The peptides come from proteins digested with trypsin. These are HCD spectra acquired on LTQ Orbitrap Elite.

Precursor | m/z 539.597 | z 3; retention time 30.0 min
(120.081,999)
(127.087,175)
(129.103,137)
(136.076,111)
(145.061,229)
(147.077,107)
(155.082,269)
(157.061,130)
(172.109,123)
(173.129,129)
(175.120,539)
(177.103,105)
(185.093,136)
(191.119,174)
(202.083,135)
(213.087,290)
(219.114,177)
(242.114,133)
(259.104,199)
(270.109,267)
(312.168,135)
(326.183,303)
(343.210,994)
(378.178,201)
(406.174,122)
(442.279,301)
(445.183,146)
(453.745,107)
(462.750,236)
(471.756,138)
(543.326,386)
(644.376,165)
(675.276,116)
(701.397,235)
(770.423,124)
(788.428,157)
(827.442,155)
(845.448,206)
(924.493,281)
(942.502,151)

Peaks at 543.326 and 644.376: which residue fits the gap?
The separation is 101.050, consistent with threonine (T) at residue mass 101.048.

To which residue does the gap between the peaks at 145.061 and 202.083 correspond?
The match is glycine (G): gap 57.022, residue mass 57.021.

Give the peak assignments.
[(175.120, "y1"), (343.210, "y3"), (172.109, "y3 2+"), (442.279, "y4"), (543.326, "y5"), (644.376, "y6"), (701.397, "y7"), (788.428, "y8"), (845.448, "y9"), (942.502, "y10"), (471.756, "y10 2+"), (145.061, "b2"), (202.083, "b3"), (259.104, "b4"), (406.174, "b5"), (675.276, "b8"), (326.183, "y3-NH3"), (770.423, "y8-H2O"), (827.442, "y9-H2O"), (924.493, "y10-H2O"), (462.750, "y10-H2O 2+"), (445.183, "b6-H2O"), (378.178, "a5"), (127.087, "internal-GP-CO"), (155.082, "internal-GP"), (185.093, "internal-PD-CO"), (213.087, "internal-PD"), (242.114, "internal-PGS"), (270.109, "internal-GPD"), (120.081, "Imm-F")]

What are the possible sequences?
SGGGFGPDPGSGTTVPAR
Confidence: 99%

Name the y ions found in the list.
y1, y3, y4, y5, y6, y7, y8, y9 and y10.

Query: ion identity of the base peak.
m/z 120.081 is Imm-F: the immonium ion of phenylalanine.